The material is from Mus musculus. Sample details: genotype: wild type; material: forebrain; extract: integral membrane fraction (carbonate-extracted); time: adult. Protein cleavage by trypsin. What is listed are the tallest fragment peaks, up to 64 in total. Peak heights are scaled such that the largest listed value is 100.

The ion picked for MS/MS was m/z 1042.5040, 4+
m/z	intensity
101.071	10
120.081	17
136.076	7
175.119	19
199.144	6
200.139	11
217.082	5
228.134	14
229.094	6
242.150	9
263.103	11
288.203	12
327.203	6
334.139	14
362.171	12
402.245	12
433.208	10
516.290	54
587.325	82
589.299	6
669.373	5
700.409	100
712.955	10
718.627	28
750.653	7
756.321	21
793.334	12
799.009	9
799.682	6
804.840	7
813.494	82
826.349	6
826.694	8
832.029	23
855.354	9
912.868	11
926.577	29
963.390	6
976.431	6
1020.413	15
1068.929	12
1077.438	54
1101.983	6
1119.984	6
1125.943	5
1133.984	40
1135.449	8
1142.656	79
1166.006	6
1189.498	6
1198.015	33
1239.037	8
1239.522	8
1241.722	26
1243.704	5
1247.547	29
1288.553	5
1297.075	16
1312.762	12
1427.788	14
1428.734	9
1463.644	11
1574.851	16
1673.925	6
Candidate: SPNKEIYC(cam)HM(ox)TC(cam)ATDTNNIQVVFDAVTDIIIANNLR, confident
Mods: carbamidomethylation on C8, oxidation on M10 and carbamidomethylation on C12
Chemical formula: C177H284N50O60S3
Theoretical neutral mass: 4165.9871 Da
Mass error: -0.0 ppm
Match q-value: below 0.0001
Protein's organism: Mus musculus
Precursor neutral mass: 4165.987 Da
Fragment assignments:
| m/z | ion |
|---|---|
| 101.071 | immonium Q |
| 120.081 | immonium F |
| 136.076 | immonium Y |
| 175.119 | y1 |
| 199.144 | internal-VV |
| 200.139 | internal-NI-CO |
| 217.082 | internal-TD |
| 228.134 | internal-NI |
| 229.094 | internal-NN |
| 242.150 | internal-IQ |
| 263.103 | internal-FD |
| 288.203 | y2 |
| 327.203 | internal-QVV |
| 334.139 | internal-FDA |
| 362.171 | internal-VFD |
| 402.245 | y3 |
| 433.208 | internal-VFDA |
| 516.290 | y4 |
| 587.325 | y5 |
| 700.409 | y6 |
| 718.627 | b18+++ |
| 756.321 | b19+++ |
| 799.009 | b20+++ |
| 804.840 | b13++ |
| 813.494 | y7 |
| 832.029 | b21+++ |
| 855.354 | b14++ |
| 912.868 | b15++ |
| 926.577 | y8 |
| 963.390 | b16++ |
| 1020.413 | b17++ |
| 1068.929 | b18-NH3++ |
| 1077.438 | b18++ |
| 1133.984 | b19++ |
| 1142.656 | y10 |
| 1189.498 | b20-NH3++ |
| 1198.015 | b20++ |
| 1239.037 | b21-NH3++ |
| 1241.722 | y11 |
| 1247.547 | b21++ |
| 1288.553 | b22-NH3++ |
| 1297.075 | b22++ |
| 1312.762 | y12 |
| 1427.788 | y13 |
| 1463.644 | b25++ |
| 1574.851 | y14 |
| 1673.925 | y15 |